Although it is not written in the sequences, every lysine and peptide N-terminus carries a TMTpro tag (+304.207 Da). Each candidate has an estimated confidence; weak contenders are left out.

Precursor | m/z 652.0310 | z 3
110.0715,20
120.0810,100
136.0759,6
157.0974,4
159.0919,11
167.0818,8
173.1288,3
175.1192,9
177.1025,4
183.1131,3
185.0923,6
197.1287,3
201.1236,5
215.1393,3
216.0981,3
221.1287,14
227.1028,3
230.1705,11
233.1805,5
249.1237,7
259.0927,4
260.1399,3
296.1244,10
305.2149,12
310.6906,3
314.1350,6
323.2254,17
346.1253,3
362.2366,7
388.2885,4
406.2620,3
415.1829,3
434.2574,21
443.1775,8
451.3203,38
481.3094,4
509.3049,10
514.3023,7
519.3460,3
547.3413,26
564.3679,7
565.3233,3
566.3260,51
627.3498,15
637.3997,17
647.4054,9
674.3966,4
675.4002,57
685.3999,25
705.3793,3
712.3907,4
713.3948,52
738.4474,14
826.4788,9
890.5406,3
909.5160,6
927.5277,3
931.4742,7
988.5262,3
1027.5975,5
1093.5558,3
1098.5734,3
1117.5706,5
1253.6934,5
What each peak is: y1 +K at 451.3203 | y2 +W at 637.3997 | y3 +T at 738.4474 | b1 +E at 434.2574 | b2 +L at 547.3413 | b3 +Q at 675.4002 | b6 +PSE at 988.5262 | b7 +E at 1117.5706 | y2-NH3²⁺ at 310.6906 | a1 at 406.2620 | a2 at 519.3460 | a3 at 647.4054 | int. PSE-H2O at 296.1244 | int. PSE at 314.1350 | int. SEE at 346.1253 | int. PSEE at 443.1775 | immonium W at 159.0919 | cleaved tag at 305.2149
First choice: ELQPSEEVTWK
Conf.: near certain, 99%
Mods: only the fixed ones; Calculated mass: 1953.0704 Da; Backbone bonds with an ion: 8 of 10; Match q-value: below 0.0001; From protein: NADH dehydrogenase [ubiquinone] 1 beta subcomplex subunit 1 (NDUFB1, O75438); Species: Homo sapiens; Neutral mass: 1953.071 Da; Stretches of unproven order: P4-E6

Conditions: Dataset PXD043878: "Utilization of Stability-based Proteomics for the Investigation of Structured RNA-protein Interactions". The sample is from Homo sapiens. Recorded for this sample: strain: LNCaP; material: nuclear lysate. Digestion of the proteins employed trypsin. For these measurements the instrument was Orbitrap Exploris 480 and fragmentation was done by HCD.